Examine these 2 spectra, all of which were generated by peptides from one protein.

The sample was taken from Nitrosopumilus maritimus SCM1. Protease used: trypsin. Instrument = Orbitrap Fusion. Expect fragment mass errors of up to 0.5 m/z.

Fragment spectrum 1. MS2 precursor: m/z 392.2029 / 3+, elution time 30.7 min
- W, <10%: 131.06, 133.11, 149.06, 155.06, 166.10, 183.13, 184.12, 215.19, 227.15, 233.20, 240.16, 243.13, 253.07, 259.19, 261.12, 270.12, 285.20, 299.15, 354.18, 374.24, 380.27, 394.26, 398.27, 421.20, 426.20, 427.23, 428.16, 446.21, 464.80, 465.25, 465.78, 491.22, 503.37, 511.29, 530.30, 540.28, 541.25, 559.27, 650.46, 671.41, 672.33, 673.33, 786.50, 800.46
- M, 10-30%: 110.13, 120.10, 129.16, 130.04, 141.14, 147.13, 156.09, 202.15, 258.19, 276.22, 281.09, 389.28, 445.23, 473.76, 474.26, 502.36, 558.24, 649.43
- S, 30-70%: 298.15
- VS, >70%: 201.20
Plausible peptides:
* DIC[+57.0215]HFLLEK (confidence 0.99)
Fragment matches:
201.20 → a2
147.13 → y1
129.16 → y1-H2O
258.19 → y2-H2O
389.28 → y3
649.43 → y5
120.10 → Imm-F
473.76 → y7(2+)
276.22 → y2
110.13 → Imm-H
502.36 → y4
650.46 → y5+i
530.30 → y8(2+)
503.37 → y4+i

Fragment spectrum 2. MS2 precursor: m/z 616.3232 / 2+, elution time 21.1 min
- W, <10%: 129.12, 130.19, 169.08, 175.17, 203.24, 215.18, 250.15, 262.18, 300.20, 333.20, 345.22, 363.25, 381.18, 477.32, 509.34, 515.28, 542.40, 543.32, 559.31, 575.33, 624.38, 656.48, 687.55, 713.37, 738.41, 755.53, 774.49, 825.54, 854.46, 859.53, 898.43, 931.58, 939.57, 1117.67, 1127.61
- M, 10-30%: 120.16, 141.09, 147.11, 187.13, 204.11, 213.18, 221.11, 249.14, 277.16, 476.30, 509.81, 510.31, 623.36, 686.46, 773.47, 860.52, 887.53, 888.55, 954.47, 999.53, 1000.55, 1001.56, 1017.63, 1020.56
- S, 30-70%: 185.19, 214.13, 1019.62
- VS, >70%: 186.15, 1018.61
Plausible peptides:
* NVMNSPITIDK (confidence 0.99)
Fragment matches:
1018.61 → y9
186.15 → a2
1019.62 → y9+i
214.13 → b2
887.53 → y8
509.81 → y9(2+)
686.46 → y6
476.30 → y4
1000.55 → y9-H2O
147.11 → y1
773.47 → y7
888.55 → y8+i
129.12 → y1-H2O
738.41 → b7-H2O
1117.67 → y10
687.55 → y6+i
345.22 → b3
559.31 → y10(2+)
477.32 → y4+i
262.18 → y2
755.53 → y7-H2O
774.49 → y7+i

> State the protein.
Signal transduction protein with CBS domains (Nmar_0164, A9A1T9).

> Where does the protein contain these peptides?
NVMNSPITIDK (6-16), DICHFLLEK (51-59).

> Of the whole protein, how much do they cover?
They account for 20 of the protein's 274 residues (7%).